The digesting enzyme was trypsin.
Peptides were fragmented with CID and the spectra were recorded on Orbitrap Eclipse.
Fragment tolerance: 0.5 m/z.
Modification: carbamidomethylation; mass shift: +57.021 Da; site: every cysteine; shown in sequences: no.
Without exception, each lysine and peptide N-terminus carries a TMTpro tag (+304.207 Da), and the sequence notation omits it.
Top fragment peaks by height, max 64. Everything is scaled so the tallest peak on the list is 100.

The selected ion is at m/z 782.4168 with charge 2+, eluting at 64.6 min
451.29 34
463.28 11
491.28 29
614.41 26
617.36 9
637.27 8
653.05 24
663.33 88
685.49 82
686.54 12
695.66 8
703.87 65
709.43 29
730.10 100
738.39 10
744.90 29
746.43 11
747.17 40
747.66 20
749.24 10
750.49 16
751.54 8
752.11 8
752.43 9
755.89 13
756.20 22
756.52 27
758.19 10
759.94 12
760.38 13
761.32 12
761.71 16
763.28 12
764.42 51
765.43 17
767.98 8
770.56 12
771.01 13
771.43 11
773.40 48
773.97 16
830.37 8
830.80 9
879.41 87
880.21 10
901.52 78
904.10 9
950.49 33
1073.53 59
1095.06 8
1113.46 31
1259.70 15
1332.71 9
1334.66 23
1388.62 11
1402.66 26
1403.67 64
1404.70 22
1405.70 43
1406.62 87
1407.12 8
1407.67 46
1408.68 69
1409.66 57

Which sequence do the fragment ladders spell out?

For the precursor at m/z 782.4168 in charge state 2+, the neutral mass is 1562.819 Da.

Stepping through the y ions from the C-terminus, beginning from water plus a proton (19.018):
y1 451.29: +432.27 = K(+304.21)
y2 614.41: +163.12 = Y
y3 685.49: +71.08 = A
y5 901.52: +216.03 = tentatively D + T, or E + S, order unknown
y7 1073.53: +172.01 = tentatively A + T, or D + G, order unknown
Last y ion to MH+: 490.30 = W with the terminal +304.21

Reading from the N-terminal end, the b series starts at a proton (1.007):
b1 491.28: +490.27 = W with the terminal +304.21
b3 663.33: +172.05 = tentatively A + T, or D + G, order unknown
b4 764.42: +101.09 = T
b5 879.41: +114.99 = D
b6 950.49: +71.08 = A
b7 1113.46: +162.97 = Y
Mass difference, last b ion to MH+ minus H2O: 432.36 = K(+304.21)

Together the steps give W[172.05 Da]TDAYK, with each open stretch written as its mass.

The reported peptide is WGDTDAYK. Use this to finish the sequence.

172.05 = GD (calculated 172.048)
Total: 1562.823 Da calculated, 1562.819 Da from the precursor.

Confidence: secure
Assignments:
* 451.29 = y(1)
* 614.41 = y(2)
* 685.49 = y(3)
* 901.52 = y(5)
* 1073.53 = y(7)
* 491.28 = b(1)
* 663.33 = b(3)
* 764.42 = b(4)
* 879.41 = b(5)
* 950.49 = b(6)
* 1113.46 = b(7)
* 746.43 = b(4)-H2O
* 463.28 = a(1)
* 773.40 = precursor-H2O^2
* 686.54 = y(3) iso1
* 765.43 = b(4) iso1
* 880.21 = b(5) iso1